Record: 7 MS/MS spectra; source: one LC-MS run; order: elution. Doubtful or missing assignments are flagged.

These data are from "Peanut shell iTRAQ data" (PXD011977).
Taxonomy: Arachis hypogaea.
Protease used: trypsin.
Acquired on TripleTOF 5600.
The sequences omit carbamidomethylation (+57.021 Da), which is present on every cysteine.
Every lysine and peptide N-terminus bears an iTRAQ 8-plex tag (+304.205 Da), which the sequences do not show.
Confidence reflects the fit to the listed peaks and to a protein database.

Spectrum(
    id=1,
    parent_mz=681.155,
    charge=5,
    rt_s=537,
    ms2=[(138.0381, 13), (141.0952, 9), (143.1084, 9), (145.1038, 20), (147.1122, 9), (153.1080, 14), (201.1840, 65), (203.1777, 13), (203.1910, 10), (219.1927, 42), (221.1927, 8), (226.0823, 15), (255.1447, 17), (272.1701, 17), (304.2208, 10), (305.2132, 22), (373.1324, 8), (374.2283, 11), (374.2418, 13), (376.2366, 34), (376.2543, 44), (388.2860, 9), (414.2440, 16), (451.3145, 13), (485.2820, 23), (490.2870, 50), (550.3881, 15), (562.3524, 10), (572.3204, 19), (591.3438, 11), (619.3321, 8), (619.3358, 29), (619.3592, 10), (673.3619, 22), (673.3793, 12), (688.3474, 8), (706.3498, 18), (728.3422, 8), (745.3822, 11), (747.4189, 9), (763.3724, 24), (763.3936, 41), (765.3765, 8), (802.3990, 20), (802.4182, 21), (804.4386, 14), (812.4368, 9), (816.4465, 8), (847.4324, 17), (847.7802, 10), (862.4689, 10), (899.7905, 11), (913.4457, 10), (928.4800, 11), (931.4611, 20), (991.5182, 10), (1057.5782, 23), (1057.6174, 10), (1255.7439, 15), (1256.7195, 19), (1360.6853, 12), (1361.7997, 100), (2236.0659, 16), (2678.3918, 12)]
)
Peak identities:
ion	m/z
y2-NH3+	255.1447
y2+	272.1701
whole tag	305.2132
int ENE	373.1324
b1+	376.2543
y4+	414.2440
y5+	485.2820
b2+	490.2870
y6+	572.3204
a3+	591.3438
b3+	619.3358
y7+	673.3619
y10-H2O++	673.3793
b4-H2O+	688.3474
b5-H2O+	745.3822
b5+	763.3936
y8+	802.3990
y16+++	804.4386
y17+++	847.4324
b6+	862.4689
y9-H2O+	913.4457
y20+++	928.4800
y9+	931.4611
b7+	991.5182
y19-H2O+	2678.3918
Top hit: ANESGVENEENKEKEETSAAAPR
ID confidence: very strong, 99%
Modifications: only the fixed ones

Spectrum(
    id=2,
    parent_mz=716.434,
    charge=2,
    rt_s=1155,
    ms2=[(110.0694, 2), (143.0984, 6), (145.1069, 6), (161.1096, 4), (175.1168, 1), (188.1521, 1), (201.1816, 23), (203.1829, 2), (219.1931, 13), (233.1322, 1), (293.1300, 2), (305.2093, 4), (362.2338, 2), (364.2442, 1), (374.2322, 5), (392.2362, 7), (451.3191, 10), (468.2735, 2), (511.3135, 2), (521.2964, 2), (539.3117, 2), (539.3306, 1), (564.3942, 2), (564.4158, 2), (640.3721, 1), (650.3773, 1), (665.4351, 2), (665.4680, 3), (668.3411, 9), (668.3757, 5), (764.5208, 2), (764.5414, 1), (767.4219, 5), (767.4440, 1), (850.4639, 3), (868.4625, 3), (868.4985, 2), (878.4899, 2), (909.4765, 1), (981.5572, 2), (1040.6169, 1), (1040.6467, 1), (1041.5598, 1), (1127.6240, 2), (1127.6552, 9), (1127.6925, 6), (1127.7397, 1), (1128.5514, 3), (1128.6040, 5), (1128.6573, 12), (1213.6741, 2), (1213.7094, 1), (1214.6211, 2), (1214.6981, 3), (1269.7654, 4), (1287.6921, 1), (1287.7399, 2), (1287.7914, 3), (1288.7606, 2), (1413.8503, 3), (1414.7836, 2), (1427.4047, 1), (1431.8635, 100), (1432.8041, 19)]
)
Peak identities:
ion	m/z
whole tag	305.2093
a1+	364.2442
y1+	451.3191
a2+	511.3135
b2-H2O+	521.2964
b2+	539.3117
y2+	564.3942
a3+	640.3721
y4+	764.5208
b4+	767.4219
b5-H2O+	850.4639
b5+	868.4625
b6+	981.5572
y6+	1040.6169
prec+	1431.8635
Top hit: SFEVTLK
ID confidence: strong, 90%
Modifications: only the fixed ones

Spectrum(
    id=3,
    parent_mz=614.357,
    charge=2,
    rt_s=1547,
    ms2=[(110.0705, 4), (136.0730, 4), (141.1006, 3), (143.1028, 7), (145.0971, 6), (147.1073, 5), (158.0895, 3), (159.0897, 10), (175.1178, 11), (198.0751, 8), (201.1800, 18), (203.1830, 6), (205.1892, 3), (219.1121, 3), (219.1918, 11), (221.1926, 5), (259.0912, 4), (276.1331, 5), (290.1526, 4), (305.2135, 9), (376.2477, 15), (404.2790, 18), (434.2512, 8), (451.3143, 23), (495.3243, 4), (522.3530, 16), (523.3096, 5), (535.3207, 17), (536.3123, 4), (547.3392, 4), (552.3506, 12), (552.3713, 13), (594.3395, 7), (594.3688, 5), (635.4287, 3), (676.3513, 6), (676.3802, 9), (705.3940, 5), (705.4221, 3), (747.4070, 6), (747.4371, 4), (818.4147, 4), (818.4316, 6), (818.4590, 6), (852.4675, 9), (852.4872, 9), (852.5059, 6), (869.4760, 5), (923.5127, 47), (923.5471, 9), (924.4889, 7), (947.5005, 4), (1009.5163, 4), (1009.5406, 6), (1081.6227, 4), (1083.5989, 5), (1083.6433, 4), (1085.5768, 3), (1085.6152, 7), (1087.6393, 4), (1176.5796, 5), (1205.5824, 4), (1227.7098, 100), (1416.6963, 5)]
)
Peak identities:
ion	m/z
y1-NH3+	158.0895
y1+	175.1178
b1+	376.2477
a2+	495.3243
b2+	523.3096
y6+	705.3940
y7+	852.4675
b5+	869.4760
prec+	1227.7098
Top hit: AFAFQLAR
ID confidence: strong, 90%
Modifications: only the fixed ones

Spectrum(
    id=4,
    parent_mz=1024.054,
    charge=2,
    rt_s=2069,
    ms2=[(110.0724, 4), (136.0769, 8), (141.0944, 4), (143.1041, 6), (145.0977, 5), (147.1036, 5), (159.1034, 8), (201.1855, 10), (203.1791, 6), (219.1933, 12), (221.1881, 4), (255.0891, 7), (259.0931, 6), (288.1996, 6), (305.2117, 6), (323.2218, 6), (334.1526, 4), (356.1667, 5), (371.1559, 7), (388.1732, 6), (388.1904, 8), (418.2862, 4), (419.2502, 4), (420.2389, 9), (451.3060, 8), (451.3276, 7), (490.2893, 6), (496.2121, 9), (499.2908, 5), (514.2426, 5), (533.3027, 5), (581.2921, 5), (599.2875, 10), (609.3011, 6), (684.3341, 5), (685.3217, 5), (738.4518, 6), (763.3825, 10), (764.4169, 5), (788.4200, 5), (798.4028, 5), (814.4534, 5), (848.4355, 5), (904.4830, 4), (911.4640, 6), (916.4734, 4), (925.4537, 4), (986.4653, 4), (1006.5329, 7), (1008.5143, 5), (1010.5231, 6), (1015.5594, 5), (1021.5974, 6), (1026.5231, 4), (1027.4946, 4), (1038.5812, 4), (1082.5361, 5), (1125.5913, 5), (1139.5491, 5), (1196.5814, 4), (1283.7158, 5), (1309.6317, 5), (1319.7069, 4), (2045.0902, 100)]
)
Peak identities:
ion	m/z
whole tag	305.2117
b1+	420.2389
y3+	738.4518
b7+	1139.5491
b8+	1196.5814
y8+	1283.7158
b9+	1309.6317
Top hit: DSEQFDLGITWK
ID confidence: strong, 90%
Modifications: only the fixed ones

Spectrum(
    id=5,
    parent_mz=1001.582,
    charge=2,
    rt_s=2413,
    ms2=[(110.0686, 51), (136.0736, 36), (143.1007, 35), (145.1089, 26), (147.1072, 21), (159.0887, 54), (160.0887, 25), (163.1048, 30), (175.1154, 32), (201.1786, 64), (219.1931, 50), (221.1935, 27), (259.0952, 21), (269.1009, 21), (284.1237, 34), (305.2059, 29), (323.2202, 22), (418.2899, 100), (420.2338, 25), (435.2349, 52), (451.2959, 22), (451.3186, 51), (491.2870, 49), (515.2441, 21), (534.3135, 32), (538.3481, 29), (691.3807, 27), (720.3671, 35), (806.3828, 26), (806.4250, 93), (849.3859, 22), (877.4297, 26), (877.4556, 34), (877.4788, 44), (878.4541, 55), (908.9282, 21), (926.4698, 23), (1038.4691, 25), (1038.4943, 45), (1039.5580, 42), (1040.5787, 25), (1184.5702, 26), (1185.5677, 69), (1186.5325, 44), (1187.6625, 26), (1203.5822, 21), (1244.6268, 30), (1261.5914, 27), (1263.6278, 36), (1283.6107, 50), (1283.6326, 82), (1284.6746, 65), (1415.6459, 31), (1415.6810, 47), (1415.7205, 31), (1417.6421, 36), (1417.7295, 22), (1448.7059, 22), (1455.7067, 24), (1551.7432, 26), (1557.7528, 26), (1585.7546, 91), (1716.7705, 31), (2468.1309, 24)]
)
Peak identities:
ion	m/z
imm Y	136.0736
y1+	451.3186
b1+	491.2870
Top hit: WVTSSPIIYSLK
ID confidence: weak, 60%
Further peaks fit a co-eluting peptide: ITGDDAPGETWHMVFSTEGEVPYR, 3+, precursor 1000.15. Ions: y3+ 435.2349, y6+ 720.3671, b5+ 806.4250, b6+ 877.4556, y11+ 1283.6326

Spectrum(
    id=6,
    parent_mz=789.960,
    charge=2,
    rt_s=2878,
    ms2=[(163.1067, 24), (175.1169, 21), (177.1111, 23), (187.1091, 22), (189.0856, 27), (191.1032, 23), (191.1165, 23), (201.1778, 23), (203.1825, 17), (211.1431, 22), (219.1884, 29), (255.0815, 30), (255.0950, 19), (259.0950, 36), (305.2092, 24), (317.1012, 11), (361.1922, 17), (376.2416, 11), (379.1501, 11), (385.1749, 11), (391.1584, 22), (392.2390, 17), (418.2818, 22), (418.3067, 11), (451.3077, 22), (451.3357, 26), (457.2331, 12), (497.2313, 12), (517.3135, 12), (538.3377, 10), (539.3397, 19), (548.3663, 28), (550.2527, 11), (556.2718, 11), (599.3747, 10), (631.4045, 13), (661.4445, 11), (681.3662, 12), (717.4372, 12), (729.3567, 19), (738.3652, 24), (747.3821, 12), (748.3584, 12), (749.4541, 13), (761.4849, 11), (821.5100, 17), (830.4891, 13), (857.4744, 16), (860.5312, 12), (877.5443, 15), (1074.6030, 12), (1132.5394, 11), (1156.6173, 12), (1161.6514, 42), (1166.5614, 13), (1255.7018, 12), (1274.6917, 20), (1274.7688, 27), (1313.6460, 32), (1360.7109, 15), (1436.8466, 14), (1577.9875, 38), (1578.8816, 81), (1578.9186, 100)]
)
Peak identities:
ion	m/z
y1+	175.1169
b1+	418.3067
b4+	749.4541
y7+	830.4891
y9+	1074.6030
y10+	1161.6514
b9-NH3+	1274.6917
prec+	1578.9186
Top hit: ISMLQVVSELR
ID confidence: strong, 90%
Modifications: only the fixed ones

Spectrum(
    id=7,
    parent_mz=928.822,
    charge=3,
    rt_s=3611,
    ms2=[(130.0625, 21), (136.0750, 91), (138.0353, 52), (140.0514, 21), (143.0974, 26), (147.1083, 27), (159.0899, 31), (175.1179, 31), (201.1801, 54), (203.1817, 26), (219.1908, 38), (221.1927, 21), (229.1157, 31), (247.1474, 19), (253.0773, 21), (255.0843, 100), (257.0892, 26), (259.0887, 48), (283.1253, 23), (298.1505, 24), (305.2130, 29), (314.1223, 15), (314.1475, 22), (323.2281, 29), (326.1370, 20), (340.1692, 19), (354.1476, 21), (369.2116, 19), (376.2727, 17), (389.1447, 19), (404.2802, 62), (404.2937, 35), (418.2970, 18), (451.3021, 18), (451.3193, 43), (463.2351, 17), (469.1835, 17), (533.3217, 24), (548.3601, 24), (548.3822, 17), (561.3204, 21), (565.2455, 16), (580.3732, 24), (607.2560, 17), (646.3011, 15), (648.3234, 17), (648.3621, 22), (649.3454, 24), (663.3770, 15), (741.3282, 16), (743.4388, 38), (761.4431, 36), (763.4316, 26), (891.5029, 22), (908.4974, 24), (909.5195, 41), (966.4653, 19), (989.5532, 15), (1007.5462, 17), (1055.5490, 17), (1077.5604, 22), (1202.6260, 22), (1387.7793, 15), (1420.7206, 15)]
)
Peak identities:
ion	m/z
imm Y	136.0750
y1+	175.1179
whole tag	305.2130
b1+	404.2802
b4+	743.4388
y7+	763.4316
y8+	891.5029
y10+	1077.5604
y13+	1420.7206
Top hit: VPNQLYLTMDDLADQFGIGTLR
ID confidence: strong, 90%
Modifications: only the fixed ones